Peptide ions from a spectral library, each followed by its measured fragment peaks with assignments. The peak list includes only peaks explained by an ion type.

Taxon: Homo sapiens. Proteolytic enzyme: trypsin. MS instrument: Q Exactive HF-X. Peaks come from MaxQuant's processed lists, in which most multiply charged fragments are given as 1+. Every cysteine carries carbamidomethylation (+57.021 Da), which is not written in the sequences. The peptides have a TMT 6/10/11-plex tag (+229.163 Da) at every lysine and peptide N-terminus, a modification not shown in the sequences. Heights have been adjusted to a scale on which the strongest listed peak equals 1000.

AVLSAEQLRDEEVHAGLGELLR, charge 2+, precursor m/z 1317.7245
[175.1194,134] <y1>; [230.1708,48] <intact tag>; [273.2131,23] <a1>; [288.2038,14] <y2>; [301.2081,77] <b1>;
[372.2817,25] <a2>; [400.2804,122] <b2>; [513.3610,55] <b3>; [587.3527,15] <y5>; [600.3934,36] <b4>;
[671.4305,19] <b5>; [757.4590,24] <y7>; [800.4739,34] <b6>; [828.4958,26] <y8>; [928.5325,25] <b7>;
[965.5553,26] <y9>; [1064.6243,40] <y10>; [1193.6670,25] <y11>; [1312.7446,52] <b10>; [1322.7089,58] <y12>;
[1437.7354,23] <y13>; [1441.7870,15] <b11>; [1570.8315,32] <b12>; [1669.9003,20] <b13>; [1806.9594,42] <b14>;
[1834.9834,33] <y16>; [1877.9973,22] <b15>; [1935.0192,25] <b16>; [2048.1028,18] <b17>; [2206.1726,14] <a19>;
[2234.1689,63] <b19>; [2347.2537,27] <b20>; [2460.3276,42] <b21>; [2634.4504,1000] <prec>
Est. probability: 99%

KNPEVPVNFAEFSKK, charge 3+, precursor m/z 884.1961
[120.0810,50] <Imm-F>; [169.1339,53] <int VP-CO>; [197.1289,52] <int VP>; [227.1031,46] <int PE>; [230.1707,651] <intact tag>;
[311.1720,103] <int PVN>; [376.2764,169] <y1>; [559.4344,55] <a1>; [587.4293,208] <b1>; [673.4772,67] <a2>;
[701.4727,314] <b2>; [733.5350,79] <y2>; [820.5676,155] <y3>; [899.5735,285] <a4>; [927.5684,1000] <b4>;
[967.6362,266] <y4>; [998.6421,266] <a5>; [1026.6371,779] <b5>; [1096.6790,162] <y5>; [1123.6901,135] <b6>;
[1167.7183,171] <y6>; [1194.7640,53] <a7>; [1222.7590,154] <b7>; [1314.7856,121] <y7>; [1336.8013,237] <b8>;
[1428.8281,165] <y8>; [1483.8712,104] <b9>; [1554.9080,57] <b10>; [1624.9486,440] <y10>; [1683.9474,55] <b11>;
[1724.0214,47] <y11>; [1950.1135,71] <y13>
Est. probability: 99%

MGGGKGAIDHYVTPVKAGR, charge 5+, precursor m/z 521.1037
[110.0715,521] <Imm-H>; [136.0761,240] <Imm-Y>; [175.1194,130] <y1>; [230.1709,307] <intact tag>; [235.1447,55] <int YV-CO>;
[263.1399,35] <int YV>; [856.5587,332] <y6>; [889.5343,36] <b5>; [946.5569,107] <b6>; [957.6062,250] <y7>;
[989.5981,77] <a7>; [1017.5938,240] <b7>; [1056.6752,321] <y8>; [1102.6830,52] <a8>; [1130.6786,112] <b8>;
[1219.7393,243] <y9>; [1245.7059,1000] <b9>; [1354.7698,51] <a10>; [1364.7539,71] <b10-H2O>; [1382.7648,222] <b10>
Est. probability: 99%